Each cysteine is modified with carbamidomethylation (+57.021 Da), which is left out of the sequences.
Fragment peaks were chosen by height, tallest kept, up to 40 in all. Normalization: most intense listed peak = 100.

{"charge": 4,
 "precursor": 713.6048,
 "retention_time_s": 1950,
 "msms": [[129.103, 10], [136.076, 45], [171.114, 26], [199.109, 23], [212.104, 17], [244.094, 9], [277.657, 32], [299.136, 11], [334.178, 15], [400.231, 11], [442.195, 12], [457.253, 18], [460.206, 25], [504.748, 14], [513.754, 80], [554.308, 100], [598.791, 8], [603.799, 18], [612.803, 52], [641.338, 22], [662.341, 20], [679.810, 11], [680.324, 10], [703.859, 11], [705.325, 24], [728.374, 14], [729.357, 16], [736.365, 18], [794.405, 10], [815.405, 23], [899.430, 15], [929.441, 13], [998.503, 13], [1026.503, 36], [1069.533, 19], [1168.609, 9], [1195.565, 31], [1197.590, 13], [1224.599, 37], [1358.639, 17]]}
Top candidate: SSSPTPPGPTGSAAYVAVPTPNSSSPGPAGR, 90%
Modified residues: none | Chemical formula: C122H191N35O44 | Error: +4.1 ppm | Intensity explained: 79% | Species: Homo sapiens | Precursor neutral mass: 2850.390 Da | Order taken from the database: S1-T5, P6-A14, V16-A17, P19-T20, P28-R31
Identified fragments:
* 136.076 = immonium Y
* 171.114 = VA internal
* 199.109 = PT internal
* 212.104 = PN internal
* 244.094 = b3-H2O
* 277.657 = y6²⁺
* 299.136 = PNS internal
* 334.178 = AYV internal
* 400.231 = y4
* 442.195 = b5-H2O
* 457.253 = y5
* 460.206 = b5
* 504.748 = y11-H2O²⁺
* 513.754 = y11²⁺
* 554.308 = y6
* 603.799 = y13-H2O²⁺
* 612.803 = y13²⁺
* 641.338 = y7
* 662.341 = y14²⁺
* 728.374 = y8
* 815.405 = y9
* 929.441 = y10
* 1026.503 = y11
* 1195.565 = b14
* 1224.599 = y13
* 1358.639 = b15

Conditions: The sample derives from Homo sapiens. Fragmentation was done with HCD.